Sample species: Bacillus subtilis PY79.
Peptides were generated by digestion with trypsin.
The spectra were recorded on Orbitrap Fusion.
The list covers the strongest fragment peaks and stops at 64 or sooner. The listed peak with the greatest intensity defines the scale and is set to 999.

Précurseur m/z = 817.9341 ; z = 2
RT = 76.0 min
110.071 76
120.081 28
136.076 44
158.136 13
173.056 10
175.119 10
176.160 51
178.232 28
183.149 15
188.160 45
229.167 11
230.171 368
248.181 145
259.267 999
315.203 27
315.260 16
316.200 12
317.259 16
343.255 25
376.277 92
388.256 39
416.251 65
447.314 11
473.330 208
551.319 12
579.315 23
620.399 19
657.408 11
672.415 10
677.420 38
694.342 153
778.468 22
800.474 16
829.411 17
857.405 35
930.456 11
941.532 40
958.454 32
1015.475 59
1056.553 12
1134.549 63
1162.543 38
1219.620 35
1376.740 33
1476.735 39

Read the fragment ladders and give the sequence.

The precursor ion at m/z 817.9341 carries charge 2+, so its neutral mass is 1633.854 Da.

Starting from water plus a proton (19.018), the y series reads from the C-terminus:
y1 376.277: +357.259 = K(+229.16)
y2 473.330: +97.053 = P
y3 620.399: +147.069 = F
y4 677.420: +57.021 = G
y5 778.468: +101.048 = T
y6 941.532: +163.064 = Y
y7 1056.553: +115.021 = D
y8 1219.620: +163.067 = Y
Difference between MH+ and the last y ion: 415.24 = W with the terminal +229.16

Series: b; read from: N-terminus; start: a proton (1.007):
b1 416.251: +415.244 = W with the terminal +229.16
b2 579.315: +163.064 = Y
b3 694.342: +115.027 = D
b4 857.405: +163.063 = Y
b5 958.454: +101.049 = T
b6 1015.475: +57.021 = G
b7 1162.543: +147.068 = F
Whole peptide (MH+, less water) minus the last b ion: 454.31 = a gap, perhaps K(+229.16) + P

[TMT6plex]-WYDYTGFPK[TMT6plex] matches; calculated mass 1633.855 Da.

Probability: 99%
Fragment matches:
120.081 Imm-F
136.076 Imm-Y
230.171 intact tag
376.277 y1
388.256 a1
416.251 b1
473.330 y2
551.319 a2
579.315 b2
620.399 y3
677.420 y4
694.342 b3
778.468 y5
829.411 a4
857.405 b4
930.456 a5
941.532 y6
958.454 b5
1015.475 b6
1056.553 y7
1134.549 a7
1162.543 b7
1219.620 y8